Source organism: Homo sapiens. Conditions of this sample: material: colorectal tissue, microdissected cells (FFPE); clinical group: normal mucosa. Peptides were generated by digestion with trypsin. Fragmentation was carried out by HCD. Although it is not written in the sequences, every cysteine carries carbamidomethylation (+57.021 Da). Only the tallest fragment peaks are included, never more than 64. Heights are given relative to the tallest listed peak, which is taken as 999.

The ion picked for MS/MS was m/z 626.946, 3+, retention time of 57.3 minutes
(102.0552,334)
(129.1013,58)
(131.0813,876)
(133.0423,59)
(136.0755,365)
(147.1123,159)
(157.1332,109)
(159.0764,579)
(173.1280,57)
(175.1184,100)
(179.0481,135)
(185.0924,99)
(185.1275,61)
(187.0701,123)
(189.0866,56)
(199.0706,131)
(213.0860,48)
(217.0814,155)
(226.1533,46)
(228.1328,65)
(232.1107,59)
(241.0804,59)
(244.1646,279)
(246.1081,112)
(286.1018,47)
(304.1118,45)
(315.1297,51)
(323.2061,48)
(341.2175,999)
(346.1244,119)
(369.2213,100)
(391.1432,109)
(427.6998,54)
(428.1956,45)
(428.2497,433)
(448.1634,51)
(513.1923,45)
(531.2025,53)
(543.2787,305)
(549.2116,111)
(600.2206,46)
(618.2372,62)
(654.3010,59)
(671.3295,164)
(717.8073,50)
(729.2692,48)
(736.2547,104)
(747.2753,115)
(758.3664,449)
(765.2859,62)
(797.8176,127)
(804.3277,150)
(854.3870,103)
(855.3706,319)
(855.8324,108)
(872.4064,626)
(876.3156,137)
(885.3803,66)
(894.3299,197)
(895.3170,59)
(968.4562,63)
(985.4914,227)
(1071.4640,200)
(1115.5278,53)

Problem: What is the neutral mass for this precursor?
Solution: 1877.816 Da, calculated as (m/z − 1.00728) × 3.

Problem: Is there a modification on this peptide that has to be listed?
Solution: Negative.

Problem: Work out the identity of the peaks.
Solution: 102.0552 (imm E), 129.1013 (y1-H2O), 131.0813 (a2), 147.1123 (y1), 159.0764 (b2), 185.0924 (internal SP), 189.0866 (internal TS), 199.0706 (internal DT-H2O), 217.0814 (internal DT), 226.1533 (y2-H2O), 228.1328 (internal LN), 244.1646 (y2), 246.1081 (b3), 286.1018 (internal SDT-H2O), 304.1118 (internal SDT), 315.1297 (b4-H2O), 323.2061 (y3-H2O), 341.2175 (y3), 346.1244 (internal SEE), 391.1432 (internal SSDT), 427.6998 (y8-H2O++), 428.1956 (y8-NH3++), 428.2497 (y4), 448.1634 (b5), 531.2025 (b6-H2O), 543.2787 (y5), 549.2116 (b6), 618.2372 (b7-H2O), 654.3010 (y6-NH3), 671.3295 (y6), 747.2753 (b8-H2O), 758.3664 (y7), 765.2859 (b8), 872.4064 (y8), 876.3156 (b9-H2O), 894.3299 (b9), 968.4562 (y9-NH3), 985.4914 (y9)

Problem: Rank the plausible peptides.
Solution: SASSDTSEELNSQDSPPK, high, 99%

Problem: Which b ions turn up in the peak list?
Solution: b2, b3, b5, b6, b8 and b9.

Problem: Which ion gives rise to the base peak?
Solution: m/z 341.2175 corresponds to y3, i.e. the last 3 residues (PPK), charge 1+.

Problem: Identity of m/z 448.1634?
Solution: The m/z 448.1634 peak is b5, meaning the first 5 residues (SASSD), charge 1+.

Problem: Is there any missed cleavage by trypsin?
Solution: Zero missed sites.